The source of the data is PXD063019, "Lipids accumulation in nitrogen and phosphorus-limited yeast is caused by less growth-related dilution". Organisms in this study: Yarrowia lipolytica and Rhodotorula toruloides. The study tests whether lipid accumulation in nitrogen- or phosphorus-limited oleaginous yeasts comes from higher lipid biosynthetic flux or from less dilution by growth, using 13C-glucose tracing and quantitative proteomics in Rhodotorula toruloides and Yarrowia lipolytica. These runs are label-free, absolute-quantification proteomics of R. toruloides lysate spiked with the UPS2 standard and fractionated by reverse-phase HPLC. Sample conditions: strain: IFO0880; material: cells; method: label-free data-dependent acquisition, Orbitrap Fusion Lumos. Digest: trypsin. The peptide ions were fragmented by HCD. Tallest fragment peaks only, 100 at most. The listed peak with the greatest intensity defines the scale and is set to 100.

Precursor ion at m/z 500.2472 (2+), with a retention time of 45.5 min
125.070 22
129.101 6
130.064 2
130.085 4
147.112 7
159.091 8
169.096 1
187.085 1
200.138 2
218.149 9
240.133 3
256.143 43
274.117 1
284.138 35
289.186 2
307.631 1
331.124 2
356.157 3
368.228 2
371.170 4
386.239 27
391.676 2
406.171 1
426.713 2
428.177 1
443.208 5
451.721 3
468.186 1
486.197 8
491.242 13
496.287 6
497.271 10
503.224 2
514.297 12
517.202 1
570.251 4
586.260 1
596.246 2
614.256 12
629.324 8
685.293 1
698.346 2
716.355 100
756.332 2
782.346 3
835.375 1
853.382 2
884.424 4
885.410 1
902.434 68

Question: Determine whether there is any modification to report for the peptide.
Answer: Modifications to report: none.

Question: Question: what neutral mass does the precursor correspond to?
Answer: The value is 998.480 Da, the product of (m/z − 1.00728) and 2.

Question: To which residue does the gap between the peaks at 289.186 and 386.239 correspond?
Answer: That is a gap of 97.053, so it matches proline (P) (residue mass 97.053).

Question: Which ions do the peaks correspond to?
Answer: 129.101 [y1-18], 130.085 [y1-17], 147.112 [y1], 159.091 [imm W], 169.096 [int(PA)], 200.138 [y2-18], 218.149 [y2], 240.133 [int(PAA)], 256.143 [a2], 274.117 [int(WS)], 284.138 [b2], 289.186 [y3], 331.124 [int(SDQ)], 368.228 [y4-18], 371.170 [b3], 386.239 [y4], 428.177 [int(SDQP)], 443.208 [y8-17^2], 451.721 [y8^2], 468.186 [b4-18], 486.197 [b4], 491.242 [prec-18^2], 497.271 [y5-17], 514.297 [y5], 517.202 [int(WSDQ)], 586.260 [a5], 596.246 [b5-18], 614.256 [b5], 629.324 [y6], 698.346 [y7-18], 716.355 [y7], 782.346 [b7], 835.375 [b8-18], 853.382 [b8], 884.424 [y8-18], 885.410 [y8-17], 902.434 [y8]

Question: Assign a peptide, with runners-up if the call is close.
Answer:
#1 PWSDQPAAK, probability 99%